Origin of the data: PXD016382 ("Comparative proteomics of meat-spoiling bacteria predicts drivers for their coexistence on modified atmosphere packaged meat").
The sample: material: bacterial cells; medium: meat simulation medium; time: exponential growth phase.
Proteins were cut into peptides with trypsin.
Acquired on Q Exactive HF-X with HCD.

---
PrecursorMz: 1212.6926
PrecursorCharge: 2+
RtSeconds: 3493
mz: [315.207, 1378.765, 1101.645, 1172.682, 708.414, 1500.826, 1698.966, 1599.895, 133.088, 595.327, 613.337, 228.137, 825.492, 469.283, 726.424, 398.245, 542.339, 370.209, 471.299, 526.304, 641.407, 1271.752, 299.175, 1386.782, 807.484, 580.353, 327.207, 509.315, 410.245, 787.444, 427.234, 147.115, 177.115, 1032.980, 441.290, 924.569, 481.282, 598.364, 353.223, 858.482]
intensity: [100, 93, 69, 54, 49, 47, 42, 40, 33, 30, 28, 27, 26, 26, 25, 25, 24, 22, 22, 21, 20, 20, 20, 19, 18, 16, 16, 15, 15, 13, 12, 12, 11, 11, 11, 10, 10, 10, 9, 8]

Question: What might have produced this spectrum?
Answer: GAVVAAGSIVVNDVAPYTVVAGVPAK (prob. 99%)

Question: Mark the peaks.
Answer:
147.12 → y1
228.14 → b3
299.18 → int(VAAG)
315.21 → y3
327.21 → b4
398.25 → b5
441.29 → a6
469.28 → b6
471.30 → y5
526.30 → b7
542.34 → y6
595.33 → b8-H2O
613.34 → b8
641.41 → y7
708.41 → b9-H2O
726.42 → b9
807.48 → b10-H2O
825.49 → b10
924.57 → b11
1101.65 → y11
1172.68 → y12
1271.75 → y13
1386.78 → y14
1500.83 → y15
1599.90 → y16
1698.97 → y17